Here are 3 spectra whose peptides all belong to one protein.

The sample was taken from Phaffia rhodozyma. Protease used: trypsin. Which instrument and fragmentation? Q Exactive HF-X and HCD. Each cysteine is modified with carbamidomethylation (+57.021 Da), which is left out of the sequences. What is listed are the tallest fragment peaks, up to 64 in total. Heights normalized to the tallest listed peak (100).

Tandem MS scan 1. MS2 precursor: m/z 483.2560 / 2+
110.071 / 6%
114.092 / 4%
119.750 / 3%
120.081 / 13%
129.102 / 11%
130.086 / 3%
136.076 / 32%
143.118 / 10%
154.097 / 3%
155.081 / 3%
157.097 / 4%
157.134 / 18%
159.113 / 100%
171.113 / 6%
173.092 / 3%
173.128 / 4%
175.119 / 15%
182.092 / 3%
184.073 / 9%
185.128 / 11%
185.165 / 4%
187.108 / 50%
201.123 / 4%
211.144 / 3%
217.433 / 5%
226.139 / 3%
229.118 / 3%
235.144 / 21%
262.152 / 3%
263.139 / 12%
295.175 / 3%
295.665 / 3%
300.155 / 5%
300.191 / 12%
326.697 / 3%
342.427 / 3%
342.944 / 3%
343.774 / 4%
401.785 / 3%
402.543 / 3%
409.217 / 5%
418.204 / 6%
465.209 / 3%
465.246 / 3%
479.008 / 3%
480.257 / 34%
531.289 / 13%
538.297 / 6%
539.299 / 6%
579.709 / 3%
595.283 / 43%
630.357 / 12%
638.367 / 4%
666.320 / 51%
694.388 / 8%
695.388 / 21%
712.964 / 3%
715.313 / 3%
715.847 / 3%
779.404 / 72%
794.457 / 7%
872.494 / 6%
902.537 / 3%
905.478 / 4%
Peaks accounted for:
175.119  y1 +R
262.152  y2 +S
409.217  y3 +F
480.257  y4 +A
595.283  y5 +D
666.320  y6 +A
779.404  y7 +L
187.108  b2 +SV
300.191  b3 +L
159.113  a2
157.134  int. LA-CO
185.128  int. LA
300.155  int. LAD
120.081  immonium F
ID: SVLADAFSR
Certainty: secure, 99%

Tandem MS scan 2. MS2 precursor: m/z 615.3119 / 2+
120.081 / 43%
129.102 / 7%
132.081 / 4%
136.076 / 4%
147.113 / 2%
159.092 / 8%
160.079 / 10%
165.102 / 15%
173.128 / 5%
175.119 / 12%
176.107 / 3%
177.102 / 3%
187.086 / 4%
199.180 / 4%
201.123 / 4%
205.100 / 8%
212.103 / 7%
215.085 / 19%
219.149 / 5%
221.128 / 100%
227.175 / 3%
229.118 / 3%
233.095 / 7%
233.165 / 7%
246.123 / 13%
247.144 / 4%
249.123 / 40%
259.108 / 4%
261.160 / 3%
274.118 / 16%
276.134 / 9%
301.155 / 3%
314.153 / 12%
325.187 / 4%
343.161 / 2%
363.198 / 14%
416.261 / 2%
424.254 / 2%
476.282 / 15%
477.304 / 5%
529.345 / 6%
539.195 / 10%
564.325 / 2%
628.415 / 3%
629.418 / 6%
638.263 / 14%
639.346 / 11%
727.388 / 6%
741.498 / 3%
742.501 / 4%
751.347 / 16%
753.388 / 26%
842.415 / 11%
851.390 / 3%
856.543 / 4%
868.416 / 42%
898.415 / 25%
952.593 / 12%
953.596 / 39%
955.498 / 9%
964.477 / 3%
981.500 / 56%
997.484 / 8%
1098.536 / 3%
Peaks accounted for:
175.119  y1 +R
363.198  y3 +ST
476.282  y4 +L
639.346  y5 +Y
753.388  y6 +N
868.416  y7 +D
981.500  y8 +L
249.123  b2 +TF
851.390  y7-NH3
964.477  y8-NH3
221.128  a2
173.128  int. LS-CO
201.123  int. LS
229.118  int. LD
233.165  int. FL-CO
261.160  int. FL
343.161  int. LDN
120.081  immonium F
136.076  immonium Y
ID: TFLDNYLSTR
Certainty: secure, 99%

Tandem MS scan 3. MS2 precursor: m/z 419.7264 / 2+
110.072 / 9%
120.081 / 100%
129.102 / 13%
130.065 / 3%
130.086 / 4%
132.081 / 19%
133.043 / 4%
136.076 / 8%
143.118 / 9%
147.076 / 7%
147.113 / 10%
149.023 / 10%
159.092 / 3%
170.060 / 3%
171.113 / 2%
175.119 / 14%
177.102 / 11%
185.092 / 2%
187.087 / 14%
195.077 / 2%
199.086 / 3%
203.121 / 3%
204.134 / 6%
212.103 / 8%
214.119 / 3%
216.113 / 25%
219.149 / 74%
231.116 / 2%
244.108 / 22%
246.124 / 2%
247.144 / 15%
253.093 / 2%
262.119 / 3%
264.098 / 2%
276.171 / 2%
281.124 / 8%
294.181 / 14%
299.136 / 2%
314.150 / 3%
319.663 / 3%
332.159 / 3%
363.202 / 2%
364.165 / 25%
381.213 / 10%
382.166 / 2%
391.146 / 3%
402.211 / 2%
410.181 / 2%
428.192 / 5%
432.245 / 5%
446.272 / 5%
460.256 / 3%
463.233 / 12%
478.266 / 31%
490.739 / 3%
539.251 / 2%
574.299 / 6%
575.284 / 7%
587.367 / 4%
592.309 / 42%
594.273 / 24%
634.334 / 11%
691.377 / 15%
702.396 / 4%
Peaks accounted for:
147.113  y1 +K
294.181  y2 +F
381.213  y3 +S
478.266  y4 +P
592.309  y5 +N
691.377  y6 +V
247.144  b2 +FV
129.102  y1-H2O
130.086  y1-NH3
276.171  y2-H2O
363.202  y3-H2O
460.256  y4-H2O
574.299  y5-H2O
575.284  y5-NH3
219.149  a2
185.092  int. PS
212.103  int. NP
214.119  int. VN
281.124  int. NPS-H2O
299.136  int. NPS
314.150  int. PSF-H2O
332.159  int. PSF
120.081  immonium F
ID: FVNPSFK
Certainty: secure, 99%

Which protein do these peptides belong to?
Translation elongation factor EF-1 gamma (A0A0F7SRQ0).

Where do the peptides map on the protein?
FVNPSFK (9-15), TFLDNYLSTR (139-148), SVLADAFSR (165-173).

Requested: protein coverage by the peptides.
Out of 415 residues, 26; that is 6%.